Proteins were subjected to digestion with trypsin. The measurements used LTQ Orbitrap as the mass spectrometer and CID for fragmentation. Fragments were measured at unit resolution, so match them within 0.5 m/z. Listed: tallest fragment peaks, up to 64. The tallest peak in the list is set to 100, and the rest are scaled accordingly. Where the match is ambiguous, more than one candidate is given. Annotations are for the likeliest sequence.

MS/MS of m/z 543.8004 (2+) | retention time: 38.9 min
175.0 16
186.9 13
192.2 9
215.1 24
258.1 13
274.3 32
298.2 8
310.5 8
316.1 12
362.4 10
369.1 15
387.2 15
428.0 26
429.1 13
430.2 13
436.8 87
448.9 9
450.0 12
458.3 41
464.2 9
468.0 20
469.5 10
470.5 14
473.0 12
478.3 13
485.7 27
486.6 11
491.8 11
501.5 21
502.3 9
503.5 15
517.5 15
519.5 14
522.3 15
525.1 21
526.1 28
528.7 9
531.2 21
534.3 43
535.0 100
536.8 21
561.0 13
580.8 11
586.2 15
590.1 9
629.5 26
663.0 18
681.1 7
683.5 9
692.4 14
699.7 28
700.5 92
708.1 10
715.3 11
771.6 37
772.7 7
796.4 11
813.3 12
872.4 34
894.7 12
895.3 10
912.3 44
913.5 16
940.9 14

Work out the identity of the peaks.
175.0 = y1 | 274.3 = y2 | 501.5 = y4 | 629.5 = y5 | 700.5 = y6 | 771.6 = y7 | 872.4 = y8 | 436.8 = y8²⁺ | 215.1 = b2 | 316.1 = b3 | 458.3 = b5 | 813.3 = b8 | 298.2 = b3-H2O | 894.7 = b9-H2O | 387.2 = b4 or y3 | 683.5 = b7-NH3 or y6-NH3 | 535.0 = prec-H2O²⁺ | 772.7 = y7 iso1

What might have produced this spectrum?
* DVTAAQNLVR: 99%

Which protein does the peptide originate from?
Exophilin-5 (EXPH5, Q8NEV8), residues 1718 to 1727.

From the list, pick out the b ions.
b2, b3, b5 and b8.

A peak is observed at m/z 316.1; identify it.
mz=316.1; ion=b3; description=the first 3 residues (DVT), charge 1+

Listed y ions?
y1, y2, y4, y5, y6, y7 and y8.